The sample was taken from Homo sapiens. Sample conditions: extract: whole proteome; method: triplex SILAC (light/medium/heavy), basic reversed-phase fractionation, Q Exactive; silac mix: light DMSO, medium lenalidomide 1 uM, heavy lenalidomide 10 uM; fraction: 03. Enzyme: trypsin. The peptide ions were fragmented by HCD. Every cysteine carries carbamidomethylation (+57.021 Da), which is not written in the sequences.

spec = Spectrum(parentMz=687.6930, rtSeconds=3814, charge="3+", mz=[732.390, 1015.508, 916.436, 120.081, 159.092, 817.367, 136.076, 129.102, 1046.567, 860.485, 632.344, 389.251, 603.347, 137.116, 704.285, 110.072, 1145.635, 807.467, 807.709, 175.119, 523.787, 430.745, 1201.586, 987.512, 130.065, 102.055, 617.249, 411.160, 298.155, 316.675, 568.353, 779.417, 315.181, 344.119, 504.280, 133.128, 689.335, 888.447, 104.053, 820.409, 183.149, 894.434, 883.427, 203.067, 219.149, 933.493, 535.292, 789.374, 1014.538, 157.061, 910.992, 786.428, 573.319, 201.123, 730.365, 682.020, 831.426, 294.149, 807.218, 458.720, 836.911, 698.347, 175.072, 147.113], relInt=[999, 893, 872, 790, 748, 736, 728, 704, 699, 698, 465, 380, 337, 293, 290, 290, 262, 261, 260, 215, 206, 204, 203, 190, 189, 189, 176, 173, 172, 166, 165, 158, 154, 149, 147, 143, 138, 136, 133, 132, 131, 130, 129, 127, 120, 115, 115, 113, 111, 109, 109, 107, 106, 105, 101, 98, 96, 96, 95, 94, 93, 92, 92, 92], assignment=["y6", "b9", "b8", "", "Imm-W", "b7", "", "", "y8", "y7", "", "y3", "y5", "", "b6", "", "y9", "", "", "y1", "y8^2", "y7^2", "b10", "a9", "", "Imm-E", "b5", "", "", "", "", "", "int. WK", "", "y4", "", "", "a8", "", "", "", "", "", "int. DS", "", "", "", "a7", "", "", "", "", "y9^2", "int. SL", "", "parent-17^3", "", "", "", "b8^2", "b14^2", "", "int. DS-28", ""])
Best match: RTEDDSLVVWKEVDLTR
Estimated probability: 99%
Modifications: none | Elemental formula: C89H145N25O31 | Calculated mass: 2060.0538 Da | Error: +1.6 ppm | Intensity explained: 57% | Precursor neutral mass: 2060.057 Da | Order not fixed by the main ion series: R1-D5, L15-T16